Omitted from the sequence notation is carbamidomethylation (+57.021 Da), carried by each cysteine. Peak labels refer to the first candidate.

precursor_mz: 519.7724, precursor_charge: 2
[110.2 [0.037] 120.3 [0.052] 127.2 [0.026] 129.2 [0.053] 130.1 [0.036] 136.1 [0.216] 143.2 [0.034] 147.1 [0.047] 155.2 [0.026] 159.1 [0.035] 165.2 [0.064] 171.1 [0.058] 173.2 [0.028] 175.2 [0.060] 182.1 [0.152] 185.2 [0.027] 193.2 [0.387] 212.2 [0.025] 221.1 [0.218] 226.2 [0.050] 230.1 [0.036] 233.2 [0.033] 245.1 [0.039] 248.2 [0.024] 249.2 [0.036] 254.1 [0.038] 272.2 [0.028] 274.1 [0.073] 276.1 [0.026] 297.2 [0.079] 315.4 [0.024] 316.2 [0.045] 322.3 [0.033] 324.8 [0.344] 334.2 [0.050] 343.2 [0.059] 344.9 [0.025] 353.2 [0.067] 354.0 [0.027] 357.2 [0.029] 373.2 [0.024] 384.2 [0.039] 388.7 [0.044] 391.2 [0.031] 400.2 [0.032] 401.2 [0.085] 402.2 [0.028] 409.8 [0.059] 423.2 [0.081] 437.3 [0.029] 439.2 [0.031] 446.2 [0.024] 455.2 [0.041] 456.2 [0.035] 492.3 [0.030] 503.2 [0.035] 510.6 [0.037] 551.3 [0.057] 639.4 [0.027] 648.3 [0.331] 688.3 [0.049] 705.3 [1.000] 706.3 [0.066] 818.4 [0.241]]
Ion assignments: 136.1 [Imm-Y], 175.2 [y1], 193.2 [a2], 221.1 [b2], 316.2 [b3-H2O], 322.3 [y2], 324.8 [y5++], 334.2 [b3], 373.2 [b4-H2O], 391.2 [b4], 401.2 [y7-H2O++ or y7-NH3++], 423.2 [y3], 551.3 [y4], 648.3 [y5], 705.3 [y6], 706.3 [y6 isotope], 818.4 [y7]
Best match: GYIGPQTFR (0.99)
PTMs: none
Precursor error: +0.8 ppm
Share of listed intensity explained: 63%
Cleavages seen: 7 of 8
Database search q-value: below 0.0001
From protein: Virion structural protein (SPN3US_0142, G5DEN5)
Location: 60-68
Protein's organism: Salmonella phage

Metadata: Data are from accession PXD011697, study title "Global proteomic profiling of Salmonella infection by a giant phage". Sample origin: Salmonella phage SPN3US. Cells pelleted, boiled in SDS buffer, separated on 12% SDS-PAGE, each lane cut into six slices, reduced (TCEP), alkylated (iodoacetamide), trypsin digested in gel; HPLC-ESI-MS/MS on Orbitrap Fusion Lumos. Sample conditions: material: cells; medium: M9CA medium with glucose. Enzymatic digestion was performed using trypsin. Instrument = Orbitrap Fusion Lumos. Low-resolution MS/MS; allow 0.5 m/z on fragment masses.